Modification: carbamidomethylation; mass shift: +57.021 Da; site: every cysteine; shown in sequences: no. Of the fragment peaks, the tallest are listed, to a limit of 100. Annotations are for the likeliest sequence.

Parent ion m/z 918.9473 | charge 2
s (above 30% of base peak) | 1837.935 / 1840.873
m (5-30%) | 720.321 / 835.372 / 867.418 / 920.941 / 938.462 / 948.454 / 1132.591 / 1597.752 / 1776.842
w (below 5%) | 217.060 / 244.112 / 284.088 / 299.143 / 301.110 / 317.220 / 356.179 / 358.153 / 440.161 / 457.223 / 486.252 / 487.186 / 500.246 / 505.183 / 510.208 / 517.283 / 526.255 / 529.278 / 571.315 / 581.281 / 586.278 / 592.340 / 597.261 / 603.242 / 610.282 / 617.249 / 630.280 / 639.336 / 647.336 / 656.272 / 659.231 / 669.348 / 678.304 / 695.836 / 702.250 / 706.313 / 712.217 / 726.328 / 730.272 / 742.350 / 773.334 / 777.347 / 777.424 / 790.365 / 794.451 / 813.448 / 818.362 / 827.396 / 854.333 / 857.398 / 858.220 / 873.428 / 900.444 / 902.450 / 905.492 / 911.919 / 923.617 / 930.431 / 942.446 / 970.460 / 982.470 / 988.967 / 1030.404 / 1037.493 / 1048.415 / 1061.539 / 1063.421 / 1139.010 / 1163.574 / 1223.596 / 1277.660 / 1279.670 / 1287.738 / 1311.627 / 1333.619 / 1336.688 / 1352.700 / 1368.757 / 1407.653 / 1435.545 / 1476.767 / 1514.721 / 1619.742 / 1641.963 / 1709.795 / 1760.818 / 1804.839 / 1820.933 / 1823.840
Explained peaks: y(4) = 526.26 | y(5) +L = 639.34 | y(8) +GGN = 867.42 | y(9) +A = 938.46 | y(11) +WV = 1223.60 | b(3) +NGE = 301.11 | b(9) = 970.46 | b(13) = 1311.63 | b(3)-NH3 = 284.09 | b(6)-NH3 = 597.26
Best candidate: NGEIAEWVAGGNLYTDK
Assignment confidence: 90%
Molecular formula: C81H121N21O28; Calculated mass: 1835.8690 Da; Precursor error: +6.0 ppm; Share of listed intensity explained: 8%; Backbone bonds with an ion: 6 of 16; Protein: TonB-dependent receptor, plug (Fjoh_3092, A5FFB9); Residues: 406-422; Observed mass: 1835.880 Da

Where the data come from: This sample is of Flavobacterium johnsoniae origin. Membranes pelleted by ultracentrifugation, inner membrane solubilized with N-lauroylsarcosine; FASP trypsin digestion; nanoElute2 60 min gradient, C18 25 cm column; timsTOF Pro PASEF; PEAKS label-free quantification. The digesting enzyme was trypsin. The mass spectrometer used for acquisition was timsTOF Pro.